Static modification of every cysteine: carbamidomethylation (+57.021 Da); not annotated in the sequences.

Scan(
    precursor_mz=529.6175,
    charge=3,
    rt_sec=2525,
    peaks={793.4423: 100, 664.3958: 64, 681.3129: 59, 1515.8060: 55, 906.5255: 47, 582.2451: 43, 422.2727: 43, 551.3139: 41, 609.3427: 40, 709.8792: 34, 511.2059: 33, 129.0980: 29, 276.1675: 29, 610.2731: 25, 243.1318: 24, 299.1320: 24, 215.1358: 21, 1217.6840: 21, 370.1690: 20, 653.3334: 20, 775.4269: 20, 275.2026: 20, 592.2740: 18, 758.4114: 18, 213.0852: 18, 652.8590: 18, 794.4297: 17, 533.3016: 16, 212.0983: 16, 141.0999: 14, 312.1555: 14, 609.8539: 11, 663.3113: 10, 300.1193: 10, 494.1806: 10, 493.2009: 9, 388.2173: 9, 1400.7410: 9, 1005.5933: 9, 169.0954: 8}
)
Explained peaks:
- y2, 275.2026
- y3, 422.2727
- y4, 551.3139
- y4 2+, 276.1675
- y5, 664.3958
- y6, 793.4423
- y7, 906.5255
- y8, 1005.5933
- y10, 1217.6840
- y10 2+, 609.3427
- y11 2+, 652.8590
- y12 2+, 709.8792
- y13, 1515.8060
- y13 2+, 758.4114
- b2, 169.0954
- b4, 370.1690
- b6, 582.2451
- b7, 681.3129
- y4-H2O, 533.3016
- y6-H2O, 775.4269
- y6-H2O 2+, 388.2173
- y12-H2O, 1400.7410
- b7-H2O, 663.3113
- a2, 141.0999
- int PD, 213.0852
- int LE-CO, 215.1358
- int LE, 243.1318
- int PNS, 299.1320
- int SPD, 300.1193
- int PDV, 312.1555
Assignment: APNSPDVLEIEFKK (99%)
PTMs: none | Mass error: -2.8 ppm | Bond coverage: 11 of 13 | Precursor neutral mass: 1585.831 Da | Residues the ladder does not order: P5-D6

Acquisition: Proteins were subjected to digestion with trypsin.